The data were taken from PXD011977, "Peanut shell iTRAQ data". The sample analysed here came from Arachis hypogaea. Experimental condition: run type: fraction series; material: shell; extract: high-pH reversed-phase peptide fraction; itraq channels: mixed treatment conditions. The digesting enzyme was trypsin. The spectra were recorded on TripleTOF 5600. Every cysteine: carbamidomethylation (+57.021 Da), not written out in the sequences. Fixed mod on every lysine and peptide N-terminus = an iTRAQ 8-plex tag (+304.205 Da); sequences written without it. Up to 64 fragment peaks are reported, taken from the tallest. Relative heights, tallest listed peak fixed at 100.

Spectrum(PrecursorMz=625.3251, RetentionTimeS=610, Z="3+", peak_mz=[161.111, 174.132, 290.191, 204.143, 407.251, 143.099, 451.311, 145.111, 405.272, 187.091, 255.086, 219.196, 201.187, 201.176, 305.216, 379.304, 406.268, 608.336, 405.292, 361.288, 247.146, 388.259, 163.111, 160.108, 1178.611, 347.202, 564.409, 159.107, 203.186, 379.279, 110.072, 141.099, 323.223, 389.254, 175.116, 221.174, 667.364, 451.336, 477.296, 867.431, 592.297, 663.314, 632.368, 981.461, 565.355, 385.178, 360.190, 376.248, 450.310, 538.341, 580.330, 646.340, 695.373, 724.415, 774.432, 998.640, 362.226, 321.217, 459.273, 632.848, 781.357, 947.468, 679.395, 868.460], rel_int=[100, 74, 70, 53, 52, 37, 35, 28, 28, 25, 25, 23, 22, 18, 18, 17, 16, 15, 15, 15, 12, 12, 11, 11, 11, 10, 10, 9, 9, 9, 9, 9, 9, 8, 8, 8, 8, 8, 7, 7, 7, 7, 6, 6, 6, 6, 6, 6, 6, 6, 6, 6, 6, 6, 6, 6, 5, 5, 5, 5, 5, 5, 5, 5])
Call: TAMSGDNAEEIK - 90%
Modifications: only the fixed ones
Calculated monoisotopic mass: 1872.9713 Da
Mass error: -9.5 ppm
Explained intensity: 10%
Bonds covered: 8 of 11
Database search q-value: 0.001
Precursor neutral mass: 1872.953 Da
Peaks accounted for:
406.268: b1
451.311: y1
477.296: b2
564.409: y2
608.336: b3
695.373: b4
867.431: b6
981.461: b7